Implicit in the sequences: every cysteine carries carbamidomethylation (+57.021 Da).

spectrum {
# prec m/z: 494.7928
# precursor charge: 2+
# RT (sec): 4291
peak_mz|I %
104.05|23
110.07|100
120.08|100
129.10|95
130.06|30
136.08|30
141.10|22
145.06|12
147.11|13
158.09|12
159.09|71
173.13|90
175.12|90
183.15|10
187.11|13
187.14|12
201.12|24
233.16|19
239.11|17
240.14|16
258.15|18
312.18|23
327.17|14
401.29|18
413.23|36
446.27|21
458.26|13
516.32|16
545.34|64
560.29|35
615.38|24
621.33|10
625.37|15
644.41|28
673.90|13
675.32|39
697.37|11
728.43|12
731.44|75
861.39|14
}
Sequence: SGLSVVSLAR 0.99
Modified residues: none; Formula: C42H77N13O14; Monoisotopic mass: 987.5713 Da; Share of listed intensity explained: 27%; Bond coverage: 6 of 9; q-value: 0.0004; Source protein: Peptidyl-tRNA hydrolase (pth, Q1LRQ3)
Annotated peaks: 145.06 b2+, 158.09 y1-NH3+, 175.12 y1+, 240.14 b3-H2O+, 258.15 b3+, 327.17 b4-H2O+, 446.27 y4+, 545.34 y5+, 644.41 y6+, 731.44 y7+

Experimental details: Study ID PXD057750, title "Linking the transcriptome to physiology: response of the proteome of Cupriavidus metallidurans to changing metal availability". The material is from Cupriavidus metallidurans CH34. The sample: medium: Tris-buffered mineral salt medium with sodium gluconate. Enzyme: trypsin. Instrument and fragmentation method: Orbitrap Exploris 480, HCD.